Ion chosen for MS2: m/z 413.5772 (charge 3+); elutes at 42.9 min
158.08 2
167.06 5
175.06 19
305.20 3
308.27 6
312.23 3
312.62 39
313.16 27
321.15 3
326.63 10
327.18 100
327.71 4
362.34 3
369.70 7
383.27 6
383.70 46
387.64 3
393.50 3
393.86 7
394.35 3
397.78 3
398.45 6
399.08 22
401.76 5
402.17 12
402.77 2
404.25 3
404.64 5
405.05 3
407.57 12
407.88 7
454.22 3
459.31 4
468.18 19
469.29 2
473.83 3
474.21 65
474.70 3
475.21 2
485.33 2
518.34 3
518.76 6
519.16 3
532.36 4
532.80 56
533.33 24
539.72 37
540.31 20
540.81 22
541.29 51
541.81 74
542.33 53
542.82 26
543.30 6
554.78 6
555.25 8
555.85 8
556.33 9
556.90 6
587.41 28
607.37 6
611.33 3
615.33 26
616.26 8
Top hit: [TMTpro]-YRPTIER - moderate, 80%
Measured neutral mass: 1237.710 Da
Peak annotations:
y1 175.06
y4 518.34
y5 615.33
b2++ 312.62
b6++ 532.80
b1 or b5++ 468.18
p-H2O+++ 407.57
y5 13C 616.26

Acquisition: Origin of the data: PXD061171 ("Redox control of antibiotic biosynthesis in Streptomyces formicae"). Sample from Streptomyces formicae. Conditions of this sample: material: whole-cell biomass; medium: SFM agar; time: 5 days growth. The protease here was trypsin. Recorded with CID fragmentation (instrument: Orbitrap Eclipse). Fragments were measured at unit resolution, so match them within 0.5 m/z.